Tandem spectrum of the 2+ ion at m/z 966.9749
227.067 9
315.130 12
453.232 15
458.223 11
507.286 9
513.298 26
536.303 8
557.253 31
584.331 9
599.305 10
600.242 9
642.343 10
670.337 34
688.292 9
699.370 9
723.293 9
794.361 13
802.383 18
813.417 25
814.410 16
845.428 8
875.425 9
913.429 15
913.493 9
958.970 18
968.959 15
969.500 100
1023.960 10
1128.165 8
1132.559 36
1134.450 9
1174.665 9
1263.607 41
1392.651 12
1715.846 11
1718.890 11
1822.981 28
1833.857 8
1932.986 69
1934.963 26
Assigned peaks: y4 (536.303), y5 +Y (699.370), y6 +N (813.417), y8 +GV (969.500), y9 +Y (1132.559), y10 +M (1263.607), y11 +E (1392.651), b6 (670.337), y13-NH3 2+ (802.383), a6 (642.343), int. AQD (315.130)
Matches:
1. IAQDLEMYGVNYFEIK - strong
PTMs: none | Explained intensity: 41% | Bond coverage: 7 of 15 | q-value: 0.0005 | Precursor neutral mass: 1931.935 Da | Residues whose order the peaks leave open: I1-L5, G9-V10, F13-K16

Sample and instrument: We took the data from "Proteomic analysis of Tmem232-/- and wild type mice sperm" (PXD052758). Organism(s): Mus musculus. Protein cleavage by trypsin. What were the spectra measured on? timsTOF Pro. Fragments with a clear isotope pattern were recalculated as singly charged ions.